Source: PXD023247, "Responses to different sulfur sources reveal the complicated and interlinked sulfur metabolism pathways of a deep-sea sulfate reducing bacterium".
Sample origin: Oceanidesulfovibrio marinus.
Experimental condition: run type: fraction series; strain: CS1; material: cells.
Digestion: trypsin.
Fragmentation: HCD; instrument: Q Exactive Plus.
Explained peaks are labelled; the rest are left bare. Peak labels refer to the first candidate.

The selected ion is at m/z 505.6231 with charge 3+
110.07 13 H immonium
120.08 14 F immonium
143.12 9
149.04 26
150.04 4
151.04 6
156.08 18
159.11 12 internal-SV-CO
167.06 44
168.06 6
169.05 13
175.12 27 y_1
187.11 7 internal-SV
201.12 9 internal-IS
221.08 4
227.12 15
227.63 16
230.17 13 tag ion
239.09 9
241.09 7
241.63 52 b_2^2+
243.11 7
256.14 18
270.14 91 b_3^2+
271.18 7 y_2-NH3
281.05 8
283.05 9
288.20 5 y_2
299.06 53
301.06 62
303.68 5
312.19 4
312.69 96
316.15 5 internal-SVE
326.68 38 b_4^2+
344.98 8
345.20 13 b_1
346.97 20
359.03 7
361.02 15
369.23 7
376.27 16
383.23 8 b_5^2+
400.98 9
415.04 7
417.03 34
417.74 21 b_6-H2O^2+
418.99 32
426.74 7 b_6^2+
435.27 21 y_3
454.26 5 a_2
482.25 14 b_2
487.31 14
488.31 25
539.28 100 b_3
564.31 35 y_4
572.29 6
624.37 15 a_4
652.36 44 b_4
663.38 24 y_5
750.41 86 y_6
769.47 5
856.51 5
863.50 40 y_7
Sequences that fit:
1. (tmt)-DHGIISVEFIR 99%
Mods: a TMT 6/10/11-plex tag on the N-terminus
Calculated mass: 1513.8456 Da
Error: +1.3 ppm
Backbone bonds with an ion: 10 of 10
From protein: Histidine kinase-, DNA gyrase B-, and HSP90-like ATPase (E8L03_11390, A0ABX6NH80)
Organism: Oceanidesulfovibrio marinus
Measured neutral mass: 1513.847 Da